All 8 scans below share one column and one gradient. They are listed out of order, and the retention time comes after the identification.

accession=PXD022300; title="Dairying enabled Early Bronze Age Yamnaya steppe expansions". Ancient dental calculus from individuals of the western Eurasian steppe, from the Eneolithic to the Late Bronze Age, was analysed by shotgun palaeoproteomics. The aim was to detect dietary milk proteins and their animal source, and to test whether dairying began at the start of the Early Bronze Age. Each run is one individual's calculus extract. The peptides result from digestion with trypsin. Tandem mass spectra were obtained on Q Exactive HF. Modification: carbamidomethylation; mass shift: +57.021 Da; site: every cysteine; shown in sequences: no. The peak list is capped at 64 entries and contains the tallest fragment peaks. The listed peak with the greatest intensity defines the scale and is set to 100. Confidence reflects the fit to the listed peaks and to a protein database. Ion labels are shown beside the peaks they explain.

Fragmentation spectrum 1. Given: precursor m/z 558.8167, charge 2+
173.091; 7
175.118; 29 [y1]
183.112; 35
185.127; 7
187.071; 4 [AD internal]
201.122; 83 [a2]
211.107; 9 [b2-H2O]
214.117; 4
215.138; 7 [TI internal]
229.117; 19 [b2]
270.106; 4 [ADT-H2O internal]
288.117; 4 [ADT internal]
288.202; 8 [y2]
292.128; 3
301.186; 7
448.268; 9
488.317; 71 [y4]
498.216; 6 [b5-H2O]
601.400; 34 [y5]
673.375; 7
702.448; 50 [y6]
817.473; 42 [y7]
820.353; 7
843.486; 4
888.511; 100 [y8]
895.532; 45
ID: EVADTITVIR - 0.99
tR = 39.0 min

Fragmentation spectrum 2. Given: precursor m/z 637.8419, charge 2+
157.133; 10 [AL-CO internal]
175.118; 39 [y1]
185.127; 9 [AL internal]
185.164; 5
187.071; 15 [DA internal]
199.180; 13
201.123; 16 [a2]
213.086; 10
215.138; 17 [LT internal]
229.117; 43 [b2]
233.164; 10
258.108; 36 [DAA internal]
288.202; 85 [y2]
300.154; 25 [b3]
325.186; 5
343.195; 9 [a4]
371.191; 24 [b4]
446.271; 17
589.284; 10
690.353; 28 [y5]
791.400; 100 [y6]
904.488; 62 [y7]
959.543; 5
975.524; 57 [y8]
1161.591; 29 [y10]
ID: LDAALTTWDLR - 0.99
tR = 58.8 min

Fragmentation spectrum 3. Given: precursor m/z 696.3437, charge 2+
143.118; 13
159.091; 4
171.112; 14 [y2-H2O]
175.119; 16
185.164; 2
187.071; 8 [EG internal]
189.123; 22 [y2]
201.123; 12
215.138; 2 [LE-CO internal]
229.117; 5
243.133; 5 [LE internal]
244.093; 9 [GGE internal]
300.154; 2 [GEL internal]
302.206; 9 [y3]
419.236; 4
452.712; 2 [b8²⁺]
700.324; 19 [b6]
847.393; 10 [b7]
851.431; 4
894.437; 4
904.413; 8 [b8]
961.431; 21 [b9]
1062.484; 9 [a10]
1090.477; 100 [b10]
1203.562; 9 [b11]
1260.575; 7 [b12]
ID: RLEEGDFGGELGL - 0.99
tR = 58.5 min

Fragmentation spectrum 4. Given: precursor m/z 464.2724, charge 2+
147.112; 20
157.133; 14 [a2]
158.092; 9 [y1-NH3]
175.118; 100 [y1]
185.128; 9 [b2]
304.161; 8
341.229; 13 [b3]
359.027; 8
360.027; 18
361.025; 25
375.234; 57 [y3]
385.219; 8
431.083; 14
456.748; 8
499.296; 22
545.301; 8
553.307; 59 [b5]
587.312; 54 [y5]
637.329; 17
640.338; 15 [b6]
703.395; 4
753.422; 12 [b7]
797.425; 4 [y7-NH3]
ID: LARPDSLR - 0.90
tR = 17.1 min

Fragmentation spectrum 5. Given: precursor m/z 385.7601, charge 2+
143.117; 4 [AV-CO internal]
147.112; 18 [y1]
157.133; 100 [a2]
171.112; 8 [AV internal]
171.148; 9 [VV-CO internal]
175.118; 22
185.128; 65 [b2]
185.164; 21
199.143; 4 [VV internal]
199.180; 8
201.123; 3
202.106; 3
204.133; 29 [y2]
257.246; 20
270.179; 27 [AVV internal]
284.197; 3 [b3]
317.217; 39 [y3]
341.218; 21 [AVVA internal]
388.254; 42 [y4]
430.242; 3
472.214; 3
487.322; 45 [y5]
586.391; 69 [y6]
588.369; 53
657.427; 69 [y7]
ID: IAVVALGK - 0.99
tR = 34.7 min

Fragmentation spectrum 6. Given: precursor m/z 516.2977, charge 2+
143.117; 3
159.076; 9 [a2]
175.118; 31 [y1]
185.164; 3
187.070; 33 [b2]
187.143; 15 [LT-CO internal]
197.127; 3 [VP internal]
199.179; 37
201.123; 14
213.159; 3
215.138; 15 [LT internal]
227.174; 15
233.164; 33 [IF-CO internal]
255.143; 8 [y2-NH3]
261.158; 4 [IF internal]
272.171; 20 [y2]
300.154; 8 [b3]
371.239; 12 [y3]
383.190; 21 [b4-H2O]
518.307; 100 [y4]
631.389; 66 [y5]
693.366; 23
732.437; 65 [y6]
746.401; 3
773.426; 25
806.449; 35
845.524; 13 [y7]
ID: GELTIFVPR - 0.99
tR = 56.5 min

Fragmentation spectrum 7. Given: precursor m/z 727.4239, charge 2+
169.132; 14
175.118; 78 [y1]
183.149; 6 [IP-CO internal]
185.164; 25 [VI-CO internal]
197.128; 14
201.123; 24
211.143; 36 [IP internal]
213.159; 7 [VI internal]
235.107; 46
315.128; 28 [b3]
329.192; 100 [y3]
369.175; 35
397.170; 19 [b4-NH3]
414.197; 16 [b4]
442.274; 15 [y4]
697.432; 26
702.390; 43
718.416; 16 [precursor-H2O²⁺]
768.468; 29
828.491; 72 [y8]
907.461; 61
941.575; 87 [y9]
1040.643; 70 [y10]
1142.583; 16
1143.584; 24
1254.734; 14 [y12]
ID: QADVVITTALIPGR - 0.99
tR = 58.2 min

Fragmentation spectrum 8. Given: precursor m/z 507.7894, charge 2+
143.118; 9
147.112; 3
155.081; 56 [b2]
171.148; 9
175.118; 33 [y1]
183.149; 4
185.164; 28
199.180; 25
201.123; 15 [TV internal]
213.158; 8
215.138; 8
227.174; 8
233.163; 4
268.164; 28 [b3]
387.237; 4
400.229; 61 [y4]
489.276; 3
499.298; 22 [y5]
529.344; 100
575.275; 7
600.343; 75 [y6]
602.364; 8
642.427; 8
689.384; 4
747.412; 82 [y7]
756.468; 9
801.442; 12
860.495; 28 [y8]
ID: GPLFTVPAGR - 0.99
tR = 45.1 min